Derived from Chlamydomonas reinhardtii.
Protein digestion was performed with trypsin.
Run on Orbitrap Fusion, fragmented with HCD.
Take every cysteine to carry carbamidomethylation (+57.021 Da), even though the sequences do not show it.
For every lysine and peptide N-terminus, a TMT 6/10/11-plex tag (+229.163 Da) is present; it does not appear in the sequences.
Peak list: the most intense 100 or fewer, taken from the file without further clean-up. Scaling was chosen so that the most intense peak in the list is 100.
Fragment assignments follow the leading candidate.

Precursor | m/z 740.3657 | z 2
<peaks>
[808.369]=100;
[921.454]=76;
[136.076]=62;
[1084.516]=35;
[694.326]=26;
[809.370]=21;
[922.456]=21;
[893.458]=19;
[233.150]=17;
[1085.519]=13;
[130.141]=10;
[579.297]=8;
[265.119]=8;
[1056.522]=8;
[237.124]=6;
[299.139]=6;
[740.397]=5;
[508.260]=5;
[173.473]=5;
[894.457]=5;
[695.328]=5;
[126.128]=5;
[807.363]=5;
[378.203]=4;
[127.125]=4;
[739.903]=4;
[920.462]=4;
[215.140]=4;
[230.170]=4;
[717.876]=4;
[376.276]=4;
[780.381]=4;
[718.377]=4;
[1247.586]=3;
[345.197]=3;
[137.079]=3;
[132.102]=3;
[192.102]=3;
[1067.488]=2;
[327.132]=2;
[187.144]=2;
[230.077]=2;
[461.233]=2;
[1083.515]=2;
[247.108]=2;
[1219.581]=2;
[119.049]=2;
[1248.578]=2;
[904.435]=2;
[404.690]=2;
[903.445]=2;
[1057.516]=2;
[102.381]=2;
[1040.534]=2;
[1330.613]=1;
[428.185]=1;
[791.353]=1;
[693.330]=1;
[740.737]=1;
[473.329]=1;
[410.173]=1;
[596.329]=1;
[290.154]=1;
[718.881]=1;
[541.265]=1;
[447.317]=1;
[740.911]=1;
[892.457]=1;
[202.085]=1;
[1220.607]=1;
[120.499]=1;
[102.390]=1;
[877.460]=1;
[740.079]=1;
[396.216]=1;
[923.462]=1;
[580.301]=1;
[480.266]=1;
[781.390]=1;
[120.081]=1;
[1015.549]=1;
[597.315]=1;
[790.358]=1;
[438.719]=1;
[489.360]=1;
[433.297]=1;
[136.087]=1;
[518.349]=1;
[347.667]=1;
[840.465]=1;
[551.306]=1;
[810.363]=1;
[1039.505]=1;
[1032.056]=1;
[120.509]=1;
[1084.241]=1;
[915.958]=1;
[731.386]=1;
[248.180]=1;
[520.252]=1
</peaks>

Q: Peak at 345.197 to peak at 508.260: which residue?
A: The gap amounts to 163.063; the matching residue is tyrosine (Y) at residue mass 163.063.

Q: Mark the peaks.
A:
126.128 → reporter
127.125 → reporter
130.141 → reporter
132.102 → y_1
136.076 → imm Y
137.079 → imm Y iso1
215.140 → y_2-18
230.077 → internal DN
230.170 → whole tag
233.150 → y_2
237.124 → internal YT-28
247.108 → internal YT-18
265.119 → internal YT
299.139 → internal YY-28
327.132 → internal YY
345.197 → b_1
378.203 → y_3-18
396.216 → y_3
410.173 → internal YYT-18
428.185 → internal YYT
480.266 → a_2
508.260 → b_2
541.265 → y_4-18
551.306 → a_3
579.297 → b_3
580.301 → b_3 iso1
694.326 → b_4
695.328 → b_4 iso1
790.358 → b_5-18
808.369 → b_5
809.370 → b_5 iso1
893.458 → a_6
894.457 → a_6 iso1
903.445 → b_6-18
921.454 → b_6
922.456 → b_6 iso1
923.462 → b_6 iso2
1056.522 → a_7
1057.516 → a_7 iso1
1067.488 → b_7-17
1084.516 → b_7
1085.519 → b_7 iso1
1219.581 → a_8
1247.586 → b_8
1330.613 → b_9-18

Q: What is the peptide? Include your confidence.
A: DYADNIYYTL
Reliability: 99%